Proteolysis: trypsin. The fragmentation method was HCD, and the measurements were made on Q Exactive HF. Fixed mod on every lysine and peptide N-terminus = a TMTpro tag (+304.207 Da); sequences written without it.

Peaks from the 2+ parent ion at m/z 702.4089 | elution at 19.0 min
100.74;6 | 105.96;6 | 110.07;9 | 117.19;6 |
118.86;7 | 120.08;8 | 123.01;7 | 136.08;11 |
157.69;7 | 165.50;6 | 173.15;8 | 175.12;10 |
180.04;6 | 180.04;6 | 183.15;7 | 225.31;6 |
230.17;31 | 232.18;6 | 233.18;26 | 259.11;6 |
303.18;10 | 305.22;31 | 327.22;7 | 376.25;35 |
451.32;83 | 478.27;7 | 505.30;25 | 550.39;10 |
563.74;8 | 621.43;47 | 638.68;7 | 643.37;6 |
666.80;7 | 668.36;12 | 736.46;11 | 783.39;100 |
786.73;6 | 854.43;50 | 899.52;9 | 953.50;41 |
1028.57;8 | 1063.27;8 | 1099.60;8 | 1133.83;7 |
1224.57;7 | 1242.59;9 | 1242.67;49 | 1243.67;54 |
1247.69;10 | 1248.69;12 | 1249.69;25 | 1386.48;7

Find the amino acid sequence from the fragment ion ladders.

With a charge of 2+, the precursor at m/z 702.4089 amounts to 1402.803 Da as a neutral molecule.

Stepping through the y ions from the C-terminus, beginning from water plus a proton (19.018):
y1 451.32: +432.30 = K(+304.21)
y2 550.39: +99.07 = V
y3 621.43: +71.04 = A
y4 736.46: +115.03 = D
y5 899.52: +163.06 = Y
y6 1028.57: +129.05 = E
Whole peptide (MH+) minus the last y ion: 375.24 = A with the terminal +304.21

b series, read from the N-terminus, starting from a proton (1.007):
b1 376.25: +375.24 = A with the terminal +304.21
b2 505.30: +129.05 = E
b3 668.36: +163.06 = Y
b4 783.39: +115.03 = D
b5 854.43: +71.04 = A
b6 953.50: +99.07 = V
Beyond the last b ion, up to the whole peptide (MH+, less water): 432.30 = K(+304.21)

The spectrum matches AEYDAVK, whose calculated mass is 1402.795 Da.

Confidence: 99%
Peak assignments: imm(Y) = 136.08, tag ion = 305.22, b1 = 376.25, y1 = 451.32, b2 = 505.30, y2 = 550.39, y3 = 621.43, b3 = 668.36, y4 = 736.46, b4 = 783.39, b5 = 854.43, y5 = 899.52, b6 = 953.50, y6 = 1028.57